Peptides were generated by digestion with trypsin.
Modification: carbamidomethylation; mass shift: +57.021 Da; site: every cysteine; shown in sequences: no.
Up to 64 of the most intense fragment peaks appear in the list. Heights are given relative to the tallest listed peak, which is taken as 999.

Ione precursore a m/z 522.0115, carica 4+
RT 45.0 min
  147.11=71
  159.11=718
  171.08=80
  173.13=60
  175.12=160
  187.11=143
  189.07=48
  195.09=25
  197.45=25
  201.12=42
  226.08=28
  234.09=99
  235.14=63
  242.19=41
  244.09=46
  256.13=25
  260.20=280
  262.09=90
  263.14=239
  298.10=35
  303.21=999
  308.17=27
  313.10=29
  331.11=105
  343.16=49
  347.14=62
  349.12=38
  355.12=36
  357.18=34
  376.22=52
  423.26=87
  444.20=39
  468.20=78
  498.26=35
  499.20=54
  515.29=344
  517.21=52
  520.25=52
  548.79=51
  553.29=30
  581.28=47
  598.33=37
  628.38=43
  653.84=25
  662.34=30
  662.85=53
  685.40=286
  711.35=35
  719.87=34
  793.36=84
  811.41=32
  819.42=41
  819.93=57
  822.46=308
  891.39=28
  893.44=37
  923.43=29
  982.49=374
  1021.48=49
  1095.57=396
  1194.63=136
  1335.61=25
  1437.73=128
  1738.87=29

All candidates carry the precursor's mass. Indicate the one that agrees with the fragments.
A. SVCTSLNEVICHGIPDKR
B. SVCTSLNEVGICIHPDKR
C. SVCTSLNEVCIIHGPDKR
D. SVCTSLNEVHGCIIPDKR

A. Tally of matched b and y ions: 16 for A, 12 for B, 13 for C and 13 for D.

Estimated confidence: very strong
Ions assigned: 175.12 (y(1)), 303.21 (y(2)), 515.29 (y(4)), 628.38 (y(5)), 685.40 (y(6)), 822.46 (y(7)), 982.49 (y(8)), 1095.57 (y(9)), 1194.63 (y(10)), 662.34 (y(11)^2+), 1437.73 (y(12)), 819.42 (y(14)^2+), 1738.87 (y(15)), 187.11 (b(2)), 347.14 (b(3)), 891.39 (b(8)), 498.26 (y(4)-NH3), 517.21 (b(5)-H2O), 159.11 (a(2)), 173.13 (int(SL-CO)), 195.09 (int(HG)), 201.12 (int(SL)), 226.08 (int(NE-H2O)), 234.09 (int(CT-CO)), 244.09 (int(NE)), 262.09 (int(CT)), 298.10 (int(CH)), 308.17 (int(HGI)), 331.11 (int(CTS-H2O)), 343.16 (int(NEV)), 349.12 (int(CTS)), 355.12 (int(CHG)), 357.18 (int(LNE)), 468.20 (int(ICHG))